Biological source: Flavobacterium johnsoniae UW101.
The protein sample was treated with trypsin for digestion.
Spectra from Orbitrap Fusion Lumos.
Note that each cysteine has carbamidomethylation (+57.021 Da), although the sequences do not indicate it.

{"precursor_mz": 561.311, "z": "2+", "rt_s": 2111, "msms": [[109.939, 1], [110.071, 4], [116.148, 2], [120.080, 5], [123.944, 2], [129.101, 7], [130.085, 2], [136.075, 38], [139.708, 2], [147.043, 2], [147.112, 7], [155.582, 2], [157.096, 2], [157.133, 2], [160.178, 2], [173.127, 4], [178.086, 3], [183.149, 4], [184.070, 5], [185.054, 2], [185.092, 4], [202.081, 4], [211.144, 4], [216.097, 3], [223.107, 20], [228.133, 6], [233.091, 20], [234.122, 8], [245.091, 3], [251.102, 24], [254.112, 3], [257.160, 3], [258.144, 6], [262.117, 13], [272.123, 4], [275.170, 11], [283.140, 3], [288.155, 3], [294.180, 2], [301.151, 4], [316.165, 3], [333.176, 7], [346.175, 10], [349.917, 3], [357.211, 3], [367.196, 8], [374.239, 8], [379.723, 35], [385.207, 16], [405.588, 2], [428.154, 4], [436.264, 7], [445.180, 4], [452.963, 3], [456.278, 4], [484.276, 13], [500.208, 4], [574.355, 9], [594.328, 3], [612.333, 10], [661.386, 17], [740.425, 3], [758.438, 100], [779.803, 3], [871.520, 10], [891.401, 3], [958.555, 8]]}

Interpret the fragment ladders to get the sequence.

The precursor ion at m/z 561.311 carries charge 2+, so its neutral mass is 1120.607 Da.

y series, read from the C-terminus, beginning at water plus a proton (19.018):
y1 147.112: +128.094 = K
y2 275.170: +128.058 = Q
y3 374.239: +99.069 = V
y5 574.355: +200.116 = tentatively L/I + S, or T + V, order unknown
y6 661.386: +87.031 = S
y7 758.438: +97.052 = P
y8 871.520: +113.082 = L/I
y9 958.555: +87.035 = S
From the last y ion to the whole peptide (MH+): 163.06 = Y

Combined: YSLPS(200.116 Da)VQK. These steps give only the mass of each gap. Any L could be I.

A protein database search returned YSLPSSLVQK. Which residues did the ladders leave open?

SL accounts for the 200.116 gap (calc. 200.116).
Its calculated mass is 1120.613 Da, and the precursor gives 1120.607.

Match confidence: secure
Identified fragments:
| m/z | ion |
|---|---|
| 129.101 | y1-H2O |
| 130.085 | y1-NH3 |
| 136.075 | immonium Y |
| 147.112 | y1 |
| 157.096 | internal PS-CO |
| 183.149 | internal LP-CO |
| 185.092 | internal PS |
| 211.144 | internal LP |
| 223.107 | a2 |
| 228.133 | internal VQ |
| 233.091 | b2-H2O |
| 251.102 | b2 |
| 254.112 | internal PSS-H2O |
| 257.160 | y2-H2O |
| 258.144 | y2-NH3 |
| 272.123 | internal PSS |
| 275.170 | y2 |
| 288.155 | internal SSL |
| 346.175 | b3-H2O |
| 357.211 | y3-NH3 |
| 374.239 | y3 |
| 379.723 | y7(2+) |
| 385.207 | internal SLPS |
| 436.264 | y8(2+) |
| 484.276 | internal PSSLV |
| 574.355 | y5 |
| 612.333 | internal PSSLVQ |
| 661.386 | y6 |
| 740.425 | y7-H2O |
| 758.438 | y7 |
| 871.520 | y8 |
| 958.555 | y9 |